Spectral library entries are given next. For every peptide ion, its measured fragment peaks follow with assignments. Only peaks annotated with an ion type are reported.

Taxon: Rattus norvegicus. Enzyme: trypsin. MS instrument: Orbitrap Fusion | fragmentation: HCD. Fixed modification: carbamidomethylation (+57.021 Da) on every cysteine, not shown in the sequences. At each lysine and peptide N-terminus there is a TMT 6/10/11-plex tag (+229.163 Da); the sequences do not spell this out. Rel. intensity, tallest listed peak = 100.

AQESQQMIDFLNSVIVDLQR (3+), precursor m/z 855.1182
901.458/100 b6
558.309/63 b3
416.262/57 y3
773.400/56 b5
1043.584/47 y9
645.342/47 b4
743.442/46 y6
1032.499/44 b7
120.081/38 F immonium
1260.610/36 b9
175.119/35 y1
429.267/30 b2
929.541/24 y8
630.357/24 y5
842.510/23 y7
230.170/23 whole tag
531.289/22 y4
627.330/21 b4-H2O
1156.667/15 y10
301.207/15 b1
1026.557/15 y9-NH3
360.159/14 internal MID
286.151/13 y2-NH3
745.406/13 a5
1418.764/13 y12
328.187/12 internal IVD
530.315/12 a3
873.463/12 a6
Est. probability: 99%

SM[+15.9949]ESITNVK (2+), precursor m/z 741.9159
230.170/100 whole tag
709.918/98 prec-CH4SO^2+
376.277/45 y1
616.315/29 b4-CH4SO
529.283/26 b3-CH4SO
317.203/25 b1
729.398/24 b5-CH4SO
289.207/24 a1
944.490/22 b7-CH4SO
690.436/21 y4
589.388/20 y3
475.345/16 y2
830.447/16 b6-CH4SO
1043.558/13 b8-CH4SO
890.552/13 y6
803.521/11 y5
400.240/9 b2-CH4SO
680.313/7 b4
Est. probability: 99%